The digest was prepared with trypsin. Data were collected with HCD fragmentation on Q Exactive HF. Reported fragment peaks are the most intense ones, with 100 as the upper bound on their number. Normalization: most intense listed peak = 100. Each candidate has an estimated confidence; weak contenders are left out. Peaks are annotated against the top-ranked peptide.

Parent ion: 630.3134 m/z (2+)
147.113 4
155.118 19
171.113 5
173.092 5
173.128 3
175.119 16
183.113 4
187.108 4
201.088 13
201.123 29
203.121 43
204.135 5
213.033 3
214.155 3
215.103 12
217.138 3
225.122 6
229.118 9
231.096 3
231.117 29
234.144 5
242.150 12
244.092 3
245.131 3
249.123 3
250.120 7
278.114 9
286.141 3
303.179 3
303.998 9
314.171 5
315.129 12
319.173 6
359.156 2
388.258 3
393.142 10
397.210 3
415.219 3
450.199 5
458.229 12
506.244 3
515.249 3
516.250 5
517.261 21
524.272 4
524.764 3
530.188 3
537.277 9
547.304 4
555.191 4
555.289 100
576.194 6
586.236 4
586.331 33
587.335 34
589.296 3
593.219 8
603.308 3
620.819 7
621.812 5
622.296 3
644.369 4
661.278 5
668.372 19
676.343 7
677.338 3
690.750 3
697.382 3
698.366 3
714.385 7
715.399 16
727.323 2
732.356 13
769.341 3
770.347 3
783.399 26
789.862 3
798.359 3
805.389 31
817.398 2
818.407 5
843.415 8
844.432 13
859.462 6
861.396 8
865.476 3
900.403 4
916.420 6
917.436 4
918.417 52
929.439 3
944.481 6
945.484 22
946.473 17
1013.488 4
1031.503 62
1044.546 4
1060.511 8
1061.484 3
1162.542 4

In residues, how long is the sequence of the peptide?
Number of residues: 14.

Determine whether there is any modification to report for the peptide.
No reportable modification.

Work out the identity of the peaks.
147.11: y1
187.11: y2-NH3
201.12: a2
204.14: y2
229.12: b2
286.14: b3
314.17: y7-NH3^2
388.26: y4
516.25: y12^2
621.81: parent-NH3^2
644.37: y7
715.40: y8
859.46: y10
1013.49: y12-H2O
1031.50: y12

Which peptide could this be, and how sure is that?
DLGDGSAGAQALGK
ID confidence: 0.99
Probable co-eluting peptide: AENYDIPPADR (2+), giving y1 175.12, b2 201.09, b3 315.13, y5 555.29, b5 593.22, y6 668.37, y7 783.40, b8 900.40, y9 1060.51